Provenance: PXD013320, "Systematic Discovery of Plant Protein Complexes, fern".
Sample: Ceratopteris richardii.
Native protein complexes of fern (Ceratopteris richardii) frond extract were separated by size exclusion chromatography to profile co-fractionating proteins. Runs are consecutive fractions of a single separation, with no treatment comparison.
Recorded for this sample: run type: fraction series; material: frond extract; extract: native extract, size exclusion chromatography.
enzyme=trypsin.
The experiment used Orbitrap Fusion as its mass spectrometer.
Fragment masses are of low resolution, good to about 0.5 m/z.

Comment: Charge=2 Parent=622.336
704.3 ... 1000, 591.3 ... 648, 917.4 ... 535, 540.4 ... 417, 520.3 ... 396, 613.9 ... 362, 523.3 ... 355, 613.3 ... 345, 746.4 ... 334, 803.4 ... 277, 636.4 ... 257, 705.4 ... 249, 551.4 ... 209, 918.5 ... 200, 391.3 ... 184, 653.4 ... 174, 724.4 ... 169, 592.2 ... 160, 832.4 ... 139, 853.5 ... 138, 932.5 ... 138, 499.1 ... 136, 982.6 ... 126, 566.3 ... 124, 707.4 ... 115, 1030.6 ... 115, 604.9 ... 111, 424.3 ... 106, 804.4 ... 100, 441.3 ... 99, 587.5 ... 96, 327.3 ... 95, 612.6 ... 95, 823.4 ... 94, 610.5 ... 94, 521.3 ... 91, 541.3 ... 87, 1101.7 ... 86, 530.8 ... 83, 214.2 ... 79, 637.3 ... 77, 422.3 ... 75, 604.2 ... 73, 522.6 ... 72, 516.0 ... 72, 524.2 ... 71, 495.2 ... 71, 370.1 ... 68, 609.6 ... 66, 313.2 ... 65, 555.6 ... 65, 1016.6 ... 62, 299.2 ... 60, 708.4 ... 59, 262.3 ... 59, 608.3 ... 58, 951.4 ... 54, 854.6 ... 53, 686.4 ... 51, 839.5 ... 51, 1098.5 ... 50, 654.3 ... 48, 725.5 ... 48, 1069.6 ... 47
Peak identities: 262.3 -> y2 +SR | 391.3 -> y3 +E | 520.3 -> y4 +E | 591.3 -> y5 +A | 704.3 -> y6 +L | 803.4 -> y7 +V | 917.4 -> y8 +N | 1030.6 -> y9 +L | 516.0 -> y9++ | 1101.7 -> y10 +A | 551.4 -> y10++ | 214.2 -> b3 +AAA | 327.3 -> b4 +L | 441.3 -> b5 +N | 540.4 -> b6 +V | 653.4 -> b7 +L | 724.4 -> b8 +A | 853.5 -> b9 +E | 982.6 -> b10 +E | 1069.6 -> b11 +S | 686.4 -> y6-H2O | 424.3 -> b5-NH3 | 523.3 -> b6-NH3 | 636.4 -> b7-NH3 | 707.4 -> b8-NH3 | 299.2 -> a4 | 613.3 -> parent-H2O++ | 521.3 -> y4 iso1 | 524.2 -> b6-NH3 iso1 | 541.3 -> b6 iso1 | 592.2 -> y5 iso1 | 637.3 -> b7-NH3 iso1 | 654.3 -> b7 iso1 | 705.4 -> y6 iso1 | 708.4 -> b8-NH3 iso1 | 725.5 -> b8 iso1 | 804.4 -> y7 iso1 | 854.6 -> b9 iso1 | 918.5 -> y8 iso1
Putative peptide: AAALNVLAEESR (secure)
Chemical formula: C52H90N16O19; Theoretical neutral mass: 1242.6568 Da; Explained intensity: 74%; Bond coverage: 10 of 11; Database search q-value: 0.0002